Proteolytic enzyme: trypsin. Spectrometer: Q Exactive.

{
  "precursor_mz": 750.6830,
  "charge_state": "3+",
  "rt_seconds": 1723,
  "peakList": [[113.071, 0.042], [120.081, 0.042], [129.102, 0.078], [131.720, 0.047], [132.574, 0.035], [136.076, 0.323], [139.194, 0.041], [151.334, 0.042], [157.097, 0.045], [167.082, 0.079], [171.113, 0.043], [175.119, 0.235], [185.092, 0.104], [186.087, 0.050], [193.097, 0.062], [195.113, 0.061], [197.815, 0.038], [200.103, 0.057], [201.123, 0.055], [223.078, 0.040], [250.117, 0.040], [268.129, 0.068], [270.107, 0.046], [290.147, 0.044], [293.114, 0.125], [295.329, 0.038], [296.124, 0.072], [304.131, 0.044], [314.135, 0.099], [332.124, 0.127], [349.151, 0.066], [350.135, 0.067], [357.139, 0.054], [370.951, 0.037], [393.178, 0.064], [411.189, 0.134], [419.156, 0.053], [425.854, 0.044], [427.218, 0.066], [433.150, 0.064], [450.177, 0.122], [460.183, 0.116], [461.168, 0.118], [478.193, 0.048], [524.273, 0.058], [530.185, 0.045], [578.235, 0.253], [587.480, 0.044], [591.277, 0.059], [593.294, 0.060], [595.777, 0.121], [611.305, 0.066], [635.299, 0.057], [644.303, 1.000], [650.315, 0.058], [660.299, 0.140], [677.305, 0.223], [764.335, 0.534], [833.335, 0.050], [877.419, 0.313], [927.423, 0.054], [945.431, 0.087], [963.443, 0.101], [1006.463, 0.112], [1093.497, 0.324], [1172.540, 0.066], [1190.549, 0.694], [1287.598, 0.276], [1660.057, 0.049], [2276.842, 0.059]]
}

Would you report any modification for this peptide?
Yes, it has carbamidomethylation on C18.

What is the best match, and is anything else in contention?
QGYELSPSTPPSELSVQC[Carbamidomethyl]DR
Assignment confidence: secure, 99%
Other candidates: none close

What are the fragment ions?
136.076 is immonium Y | 157.097 is int. SP-CO | 167.082 is int. SP-H2O | 175.119 is y1 | 185.092 is int. SP | 186.087 is b2 | 195.113 is int. PP | 201.123 is int. LS | 290.147 is y2 | 293.114 is int. YE | 296.124 is int. PSE-H2O | 314.135 is int. PSE | 332.124 is b3-NH3 | 349.151 is b3 | 350.135 is int. GYE | 411.189 is int. PPSE | 427.218 is int. ELSP | 433.150 is y3-NH3 | 450.177 is y3 | 460.183 is b4-H2O | 461.168 is b4-NH3 | 478.193 is b4 | 524.273 is int. PPSEL | 578.235 is y4 | 591.277 is b5 | 595.777 is y10++ | 611.305 is int. PPSELS | 635.299 is y11-H2O++ | 644.303 is y11++ | 660.299 is b6-H2O | 677.305 is y5 | 764.335 is y6 | 877.419 is y7 | 945.431 is b9-H2O | 963.443 is b9 | 1006.463 is y8 | 1093.497 is y9 | 1172.540 is y10-H2O | 1190.549 is y10 | 1287.598 is y11

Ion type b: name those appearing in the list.
b2, b3, b4, b5 and b9.

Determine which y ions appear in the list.
y1, y2, y3, y4, y5, y6, y7, y8, y9, y10 and y11.

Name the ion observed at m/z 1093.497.
m/z 1093.497 is assigned as y9, that is, the last 9 residues (SELSVQCDR), charge 1+.